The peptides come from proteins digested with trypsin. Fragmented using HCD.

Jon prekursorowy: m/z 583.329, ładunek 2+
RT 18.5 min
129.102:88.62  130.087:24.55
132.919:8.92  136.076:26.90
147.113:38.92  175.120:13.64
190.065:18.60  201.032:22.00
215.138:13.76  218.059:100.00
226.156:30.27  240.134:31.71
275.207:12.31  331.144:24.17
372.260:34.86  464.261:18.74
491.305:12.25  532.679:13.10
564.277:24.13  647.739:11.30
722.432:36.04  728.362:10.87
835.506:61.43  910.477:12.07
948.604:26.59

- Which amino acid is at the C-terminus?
  Lysine, written K.

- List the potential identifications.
  GC[Carbamidomethyl]ILNVHPKK
Certainty: high, 99%
Alternatives: none

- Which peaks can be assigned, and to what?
  129.102: y1-18
130.087: y1-17
147.113: y1
190.065: a2
218.059: b2
226.156: internal PK
275.207: y2
331.144: b3
372.260: y3
464.261: internal LNVH
491.305: y4-18
722.432: y6
835.506: y7
948.604: y8

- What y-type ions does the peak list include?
  y1, y2, y3, y6, y7 and y8.

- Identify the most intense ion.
  For m/z 218.059, the assignment is b2: the first 2 residues (GC), charge 1+.